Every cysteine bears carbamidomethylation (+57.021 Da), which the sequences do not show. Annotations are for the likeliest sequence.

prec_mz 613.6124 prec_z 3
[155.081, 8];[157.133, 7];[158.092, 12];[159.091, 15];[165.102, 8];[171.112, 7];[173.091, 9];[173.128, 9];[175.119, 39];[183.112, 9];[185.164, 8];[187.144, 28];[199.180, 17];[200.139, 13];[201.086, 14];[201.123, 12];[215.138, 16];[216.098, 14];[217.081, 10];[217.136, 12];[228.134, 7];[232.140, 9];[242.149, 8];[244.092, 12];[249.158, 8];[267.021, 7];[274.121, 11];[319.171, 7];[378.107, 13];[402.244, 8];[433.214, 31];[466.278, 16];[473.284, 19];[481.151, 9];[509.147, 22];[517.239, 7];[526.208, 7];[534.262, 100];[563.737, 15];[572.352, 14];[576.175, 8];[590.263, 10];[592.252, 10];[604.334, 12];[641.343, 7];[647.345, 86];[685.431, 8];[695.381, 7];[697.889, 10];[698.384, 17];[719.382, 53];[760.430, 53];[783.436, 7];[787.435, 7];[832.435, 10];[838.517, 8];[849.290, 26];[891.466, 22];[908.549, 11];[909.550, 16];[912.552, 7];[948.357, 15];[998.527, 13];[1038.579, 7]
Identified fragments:
| m/z | ion |
|---|---|
| 158.09 | y1-NH3 |
| 175.12 | y1 |
| 187.14 | int(IT-CO) |
| 215.14 | int(IT) |
| 216.10 | int(TN) |
| 217.08 | int(SE) |
| 232.14 | y2 |
| 274.12 | b2 |
| 319.17 | y3 |
| 433.21 | y4 |
| 517.24 | y5-NH3 |
| 534.26 | y5 |
| 647.35 | y6 |
| 760.43 | y7 |
| 849.29 | b7 |
| 891.47 | y8 |
| 948.36 | b8 |
Putative IDs:
* ICSEEDDVMLITNSGR (99%)
Mods: only the fixed ones
Calculated mass: 1837.8186 Da
Mass error: -1.8 ppm
Bonds covered: 10 of 15
Protein's organism: Ruegeria pomeroyi

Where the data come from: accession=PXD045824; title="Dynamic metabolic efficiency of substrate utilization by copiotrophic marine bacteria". Organisms in this study: Alteromonas macleodii and Ruegeria pomeroyi DSS-3. Recorded for this sample: strain: DSS-3; material: cells; medium: acetate. Enzyme used for proteolysis: trypsin. Measured on Orbitrap Fusion.